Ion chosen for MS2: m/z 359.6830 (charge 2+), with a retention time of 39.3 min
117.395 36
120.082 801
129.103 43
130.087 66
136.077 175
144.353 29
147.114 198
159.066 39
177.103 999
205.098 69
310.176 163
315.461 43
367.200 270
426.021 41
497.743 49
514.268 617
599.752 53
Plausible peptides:
  GFFGYK - probable
Modified residues: none | Formula: C37H47N7O8 | Monoisotopic mass: 717.3486 Da | Error: +3.9 ppm | Intensity explained: 92% | Backbone bonds with an ion: 4 of 5 | Protein match: Solute carrier family 12 member 2 (SLC12A2, P55011) | Location: 464-469 | Neutral mass: 717.351 Da | Stretches of unproven order: G1-F2
Peaks accounted for: 120.082: immonium F | 129.103: y1-H2O | 130.087: y1-NH3 | 136.077: immonium Y | 147.114: y1 | 177.103: a2 | 205.098: b2 | 310.176: y2 | 367.200: y3 | 514.268: y4

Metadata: Sample species: Homo sapiens. The peptides come from proteins digested with trypsin. Fragmented by HCD.